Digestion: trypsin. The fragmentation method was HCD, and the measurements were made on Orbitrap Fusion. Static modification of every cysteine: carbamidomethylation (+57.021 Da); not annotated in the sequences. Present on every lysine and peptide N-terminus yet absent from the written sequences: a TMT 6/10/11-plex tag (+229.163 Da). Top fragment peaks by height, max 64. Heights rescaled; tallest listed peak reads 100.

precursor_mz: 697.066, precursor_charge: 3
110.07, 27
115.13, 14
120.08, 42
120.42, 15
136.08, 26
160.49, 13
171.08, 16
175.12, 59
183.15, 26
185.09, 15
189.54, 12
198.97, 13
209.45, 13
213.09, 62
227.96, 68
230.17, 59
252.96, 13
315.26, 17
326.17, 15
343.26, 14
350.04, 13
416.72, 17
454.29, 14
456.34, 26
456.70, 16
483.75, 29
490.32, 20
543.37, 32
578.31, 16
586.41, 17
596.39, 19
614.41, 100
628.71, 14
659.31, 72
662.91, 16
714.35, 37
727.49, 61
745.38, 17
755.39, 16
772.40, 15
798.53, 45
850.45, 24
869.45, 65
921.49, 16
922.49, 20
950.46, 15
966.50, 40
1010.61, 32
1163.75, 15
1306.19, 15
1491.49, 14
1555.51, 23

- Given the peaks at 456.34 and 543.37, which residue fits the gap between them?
  For a gap of 87.03, the match is serine (S), with residue mass 87.03.

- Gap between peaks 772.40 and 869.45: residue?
  The peaks are 97.05 apart, matching proline (P) with residue mass 97.05.

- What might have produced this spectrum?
  IISAIAPDLPPLPGNSER
Chance of being right: 0.99

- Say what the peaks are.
  614.41: b(4)+, 659.31: y(6)+, 869.45: y(8)+, 213.09: int. PD, 727.49: b(5)+, 230.17: whole tag, 175.12: y(1)+, 798.53: b(6)+, 966.50: y(9)+, 543.37: b(3)+, 1010.61: b(8)+, 483.75: y(9)++, 456.34: b(2)+, 596.39: b(4)-H2O+, 315.26: a(1)+, 586.41: a(4)+, 185.09: int. PD-CO, 326.17: int. PDL, 772.40: y(7)+, 343.26: b(1)+

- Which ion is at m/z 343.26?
  The peak at m/z 343.26 comes from b(1)+, that is, the first residue (I), charge 1+.